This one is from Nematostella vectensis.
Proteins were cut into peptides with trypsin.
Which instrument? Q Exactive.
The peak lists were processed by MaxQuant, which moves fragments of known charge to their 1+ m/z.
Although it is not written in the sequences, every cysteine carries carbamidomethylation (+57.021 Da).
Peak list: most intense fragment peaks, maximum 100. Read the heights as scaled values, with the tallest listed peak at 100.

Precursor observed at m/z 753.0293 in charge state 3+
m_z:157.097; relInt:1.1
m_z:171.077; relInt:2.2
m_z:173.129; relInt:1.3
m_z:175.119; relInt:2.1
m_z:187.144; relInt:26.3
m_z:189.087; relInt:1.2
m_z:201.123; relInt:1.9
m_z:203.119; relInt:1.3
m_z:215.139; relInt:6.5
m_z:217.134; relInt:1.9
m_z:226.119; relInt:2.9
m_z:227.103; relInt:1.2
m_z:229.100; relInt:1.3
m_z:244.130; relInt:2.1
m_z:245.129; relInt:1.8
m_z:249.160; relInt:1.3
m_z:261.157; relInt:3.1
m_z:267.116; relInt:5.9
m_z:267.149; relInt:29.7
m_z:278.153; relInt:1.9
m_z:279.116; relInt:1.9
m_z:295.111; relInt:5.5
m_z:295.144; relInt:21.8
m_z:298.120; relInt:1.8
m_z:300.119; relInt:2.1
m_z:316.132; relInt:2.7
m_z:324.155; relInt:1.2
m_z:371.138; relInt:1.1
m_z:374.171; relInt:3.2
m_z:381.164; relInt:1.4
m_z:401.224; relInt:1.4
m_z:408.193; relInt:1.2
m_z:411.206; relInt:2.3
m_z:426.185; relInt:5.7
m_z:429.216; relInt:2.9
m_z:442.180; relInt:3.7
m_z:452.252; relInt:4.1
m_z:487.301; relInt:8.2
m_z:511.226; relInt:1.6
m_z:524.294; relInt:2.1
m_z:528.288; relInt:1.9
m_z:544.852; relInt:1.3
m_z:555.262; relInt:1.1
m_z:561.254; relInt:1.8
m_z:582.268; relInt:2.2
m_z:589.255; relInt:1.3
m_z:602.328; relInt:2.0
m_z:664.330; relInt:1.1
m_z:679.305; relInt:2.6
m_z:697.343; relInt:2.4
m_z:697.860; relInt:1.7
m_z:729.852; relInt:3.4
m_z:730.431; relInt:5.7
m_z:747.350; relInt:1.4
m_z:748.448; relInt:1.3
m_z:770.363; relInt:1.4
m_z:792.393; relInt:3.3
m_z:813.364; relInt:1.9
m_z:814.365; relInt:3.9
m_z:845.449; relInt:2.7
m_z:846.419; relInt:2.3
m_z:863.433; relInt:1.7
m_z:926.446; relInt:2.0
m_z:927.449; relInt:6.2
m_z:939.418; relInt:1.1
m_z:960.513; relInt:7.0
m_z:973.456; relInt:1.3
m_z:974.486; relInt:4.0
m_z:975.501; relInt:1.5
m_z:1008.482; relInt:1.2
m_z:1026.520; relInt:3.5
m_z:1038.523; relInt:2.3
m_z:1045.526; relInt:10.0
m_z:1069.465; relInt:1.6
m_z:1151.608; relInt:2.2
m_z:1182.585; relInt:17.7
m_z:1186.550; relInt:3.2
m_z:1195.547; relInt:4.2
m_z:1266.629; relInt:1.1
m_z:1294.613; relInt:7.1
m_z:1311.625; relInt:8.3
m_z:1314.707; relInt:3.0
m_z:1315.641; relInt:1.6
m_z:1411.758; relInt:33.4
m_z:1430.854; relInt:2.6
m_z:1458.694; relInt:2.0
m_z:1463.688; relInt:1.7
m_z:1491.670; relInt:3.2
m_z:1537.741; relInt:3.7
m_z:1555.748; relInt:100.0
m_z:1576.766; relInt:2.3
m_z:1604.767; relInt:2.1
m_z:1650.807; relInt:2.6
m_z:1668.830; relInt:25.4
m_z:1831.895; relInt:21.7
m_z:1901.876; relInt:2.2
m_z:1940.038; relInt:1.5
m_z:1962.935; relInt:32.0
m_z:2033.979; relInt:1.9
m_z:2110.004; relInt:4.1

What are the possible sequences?
FFMYLPFEHAEDKDLQAR
Probability correct: 0.99

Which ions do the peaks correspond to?
- y1, 175.12
- int. PF-CO, 217.13
- int. DK, 244.13
- int. PF, 245.13
- int. MY-CO, 267.12
- a2, 267.15
- int. FM, 279.12
- int. MY, 295.11
- b2, 295.14
- int. PFE, 374.17
- int. MYL, 408.19
- b3, 426.19
- int. FMY, 442.18
- y4, 487.30
- int. PFEH, 511.23
- int. FMYL, 555.26
- int. PFEHA, 582.27
- y5, 602.33
- y12²⁺, 729.85
- precursor-NH3³⁺, 747.35
- y7, 845.45
- y16-NH3²⁺, 973.46
- y8, 974.49
- y9, 1045.53
- y10, 1182.59
- y11-NH3, 1294.61
- y11, 1311.63
- y12, 1458.69
- y13-H2O, 1537.74
- y13, 1555.75
- y14, 1668.83
- y15, 1831.90
- y16, 1962.94
- y17, 2110.00